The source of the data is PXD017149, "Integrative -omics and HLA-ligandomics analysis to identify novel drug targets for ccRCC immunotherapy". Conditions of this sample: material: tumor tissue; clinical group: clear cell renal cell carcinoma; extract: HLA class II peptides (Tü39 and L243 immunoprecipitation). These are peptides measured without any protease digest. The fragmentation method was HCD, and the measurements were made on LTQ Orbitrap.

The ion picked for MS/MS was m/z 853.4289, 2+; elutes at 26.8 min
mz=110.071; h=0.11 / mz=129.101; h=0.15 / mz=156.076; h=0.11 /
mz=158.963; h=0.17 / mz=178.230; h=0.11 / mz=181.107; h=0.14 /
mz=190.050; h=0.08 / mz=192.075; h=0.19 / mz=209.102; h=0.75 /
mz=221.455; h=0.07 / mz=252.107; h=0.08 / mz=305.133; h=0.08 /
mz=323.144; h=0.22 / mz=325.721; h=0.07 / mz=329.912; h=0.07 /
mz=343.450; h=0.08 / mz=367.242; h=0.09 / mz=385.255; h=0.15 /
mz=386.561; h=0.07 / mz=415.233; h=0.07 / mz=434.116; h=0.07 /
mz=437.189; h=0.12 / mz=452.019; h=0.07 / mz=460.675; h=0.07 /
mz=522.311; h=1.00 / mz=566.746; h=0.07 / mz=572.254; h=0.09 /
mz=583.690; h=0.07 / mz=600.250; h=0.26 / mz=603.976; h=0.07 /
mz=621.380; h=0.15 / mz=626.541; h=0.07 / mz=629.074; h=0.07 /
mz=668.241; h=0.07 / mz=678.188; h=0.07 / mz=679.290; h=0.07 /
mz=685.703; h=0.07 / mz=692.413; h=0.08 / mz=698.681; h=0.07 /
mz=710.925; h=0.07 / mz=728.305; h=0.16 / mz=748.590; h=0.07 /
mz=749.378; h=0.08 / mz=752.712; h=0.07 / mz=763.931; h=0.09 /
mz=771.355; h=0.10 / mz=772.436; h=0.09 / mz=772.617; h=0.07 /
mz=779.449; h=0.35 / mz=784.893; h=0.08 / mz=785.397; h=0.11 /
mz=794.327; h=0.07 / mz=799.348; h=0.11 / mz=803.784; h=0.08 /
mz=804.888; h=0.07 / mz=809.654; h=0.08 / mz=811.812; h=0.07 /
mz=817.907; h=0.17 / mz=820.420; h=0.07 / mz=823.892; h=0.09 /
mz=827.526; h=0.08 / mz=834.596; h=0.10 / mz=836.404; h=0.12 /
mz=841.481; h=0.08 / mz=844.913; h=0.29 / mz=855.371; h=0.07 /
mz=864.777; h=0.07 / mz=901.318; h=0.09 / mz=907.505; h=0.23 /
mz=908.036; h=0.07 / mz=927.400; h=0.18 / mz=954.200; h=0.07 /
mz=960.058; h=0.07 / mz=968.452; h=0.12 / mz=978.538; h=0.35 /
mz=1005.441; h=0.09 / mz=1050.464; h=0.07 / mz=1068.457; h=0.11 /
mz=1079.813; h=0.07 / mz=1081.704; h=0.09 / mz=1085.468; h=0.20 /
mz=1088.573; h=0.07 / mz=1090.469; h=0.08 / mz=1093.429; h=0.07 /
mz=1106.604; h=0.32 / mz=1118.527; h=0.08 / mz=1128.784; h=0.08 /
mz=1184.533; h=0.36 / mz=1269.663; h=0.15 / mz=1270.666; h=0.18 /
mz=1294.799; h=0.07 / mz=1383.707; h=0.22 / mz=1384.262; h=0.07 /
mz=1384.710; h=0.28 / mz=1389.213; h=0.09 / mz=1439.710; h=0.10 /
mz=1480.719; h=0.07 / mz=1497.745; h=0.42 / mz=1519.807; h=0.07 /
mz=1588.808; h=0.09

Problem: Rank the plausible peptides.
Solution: AHNNYQAQSAVPLRH (confidence 99%)

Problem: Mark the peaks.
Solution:
- 110.071: imm. H
- 156.076: y1
- 181.107: a2
- 209.102: b2
- 252.107: int. HN
- 305.133: b3-18
- 323.144: b3
- 367.242: int. PLR
- 437.189: b4
- 522.311: y4
- 572.254: a5
- 600.250: b5
- 621.380: y5
- 692.413: y6
- 728.305: b6
- 749.378: y13^2
- 771.355: a7
- 779.449: y7
- 799.348: b7
- 817.907: y14^2
- 844.913: prec-17^2
- 907.505: y8
- 927.400: b8
- 978.538: y9
- 1068.457: b10-17
- 1085.468: b10
- 1106.604: y10
- 1184.533: b11
- 1269.663: y11
- 1270.666: y11+i
- 1383.707: y12
- 1384.710: y12+i
- 1480.719: y13-17
- 1497.745: y13

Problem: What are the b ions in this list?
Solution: b2, b3, b4, b5, b6, b7, b8, b10 and b11.